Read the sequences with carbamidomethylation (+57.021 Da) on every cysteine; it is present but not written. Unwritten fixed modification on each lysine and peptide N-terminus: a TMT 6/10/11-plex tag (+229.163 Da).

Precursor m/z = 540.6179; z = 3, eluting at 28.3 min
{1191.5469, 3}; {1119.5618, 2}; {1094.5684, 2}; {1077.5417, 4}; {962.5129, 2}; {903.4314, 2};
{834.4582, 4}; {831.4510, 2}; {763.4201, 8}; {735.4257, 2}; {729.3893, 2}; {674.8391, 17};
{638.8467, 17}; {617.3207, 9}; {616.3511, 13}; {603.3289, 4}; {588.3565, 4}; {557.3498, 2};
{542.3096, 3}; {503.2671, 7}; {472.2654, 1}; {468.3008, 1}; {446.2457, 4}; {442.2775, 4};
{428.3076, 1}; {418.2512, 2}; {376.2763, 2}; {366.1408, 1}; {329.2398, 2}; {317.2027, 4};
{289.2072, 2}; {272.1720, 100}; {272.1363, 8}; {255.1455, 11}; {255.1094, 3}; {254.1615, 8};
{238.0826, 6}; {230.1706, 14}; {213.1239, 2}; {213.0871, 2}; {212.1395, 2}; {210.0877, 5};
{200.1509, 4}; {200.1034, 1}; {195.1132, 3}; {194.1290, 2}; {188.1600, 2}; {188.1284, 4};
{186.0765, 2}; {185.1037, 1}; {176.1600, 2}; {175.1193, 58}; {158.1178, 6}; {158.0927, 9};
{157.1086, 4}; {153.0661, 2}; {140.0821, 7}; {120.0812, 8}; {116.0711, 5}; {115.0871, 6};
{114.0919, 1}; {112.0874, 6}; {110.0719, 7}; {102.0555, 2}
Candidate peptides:
#1 SEGLFAQDRDPR, 0.99
Monoisotopic mass: 1618.8266 Da
Error: +3.2 ppm
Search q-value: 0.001
Protein: Aryl hydrocarbon receptor nuclear translocator (Arnt, P53762)
Position in protein: 547-558
Organism: Mus musculus
Neutral mass: 1618.832 Da
Order not fixed by the main ion series: none
Peaks accounted for:
{1191.5469, 3} = ?; {1119.5618, 2} = ?; {1094.5684, 2} = ?; {1077.5417, 4} = b(8); {962.5129, 2} = b(7); {903.4314, 2} = ?;
{834.4582, 4} = b(6); {831.4510, 2} = ?; {763.4201, 8} = b(5); {735.4257, 2} = a(5); {729.3893, 2} = ?; {674.8391, 17} = b(10)^2;
{638.8467, 17} = ?; {617.3207, 9} = b(9)^2; {616.3511, 13} = b(4); {603.3289, 4} = ?; {588.3565, 4} = a(4); {557.3498, 2} = ?;
{542.3096, 3} = ?; {503.2671, 7} = b(3); {472.2654, 1} = ?; {468.3008, 1} = ?; {446.2457, 4} = b(2); {442.2775, 4} = ?;
{428.3076, 1} = ?; {418.2512, 2} = a(2); {376.2763, 2} = ?; {366.1408, 1} = ?; {329.2398, 2} = ?; {317.2027, 4} = b(1);
{289.2072, 2} = a(1); {272.1720, 100} = y(2); {272.1363, 8} = internal-DR; {255.1455, 11} = y(2)-17; {255.1094, 3} = ?; {254.1615, 8} = y(2)-18;
{238.0826, 6} = ?; {230.1706, 14} = intact tag; {213.1239, 2} = ?; {213.0871, 2} = internal-DP; {212.1395, 2} = ?; {210.0877, 5} = ?;
{200.1509, 4} = ?; {200.1034, 1} = internal-AQ; {195.1132, 3} = ?; {194.1290, 2} = ?; {188.1600, 2} = ?; {188.1284, 4} = ?;
{186.0765, 2} = ?; {185.1037, 1} = ?; {176.1600, 2} = ?; {175.1193, 58} = y(1); {158.1178, 6} = ?; {158.0927, 9} = y(1)-17;
{157.1086, 4} = y(1)-18; {153.0661, 2} = ?; {140.0821, 7} = ?; {120.0812, 8} = imm F; {116.0711, 5} = ?; {115.0871, 6} = ?;
{114.0919, 1} = ?; {112.0874, 6} = imm R-17; {110.0719, 7} = ?; {102.0555, 2} = imm E

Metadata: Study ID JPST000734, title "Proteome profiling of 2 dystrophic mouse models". This one is from Mus musculus. Sample details: strain: C57BL/6 background; material: tibialis anterior muscle; health: mixed: healthy and Duchenne muscular dystrophy models; time: 16 weeks of age; multiplexed genotypes: wild type, mdx, mdx52 (3 mice each); fraction: IEF fraction 45. The proteins underwent trypsin digestion. Acquisition: HCD on Q Exactive.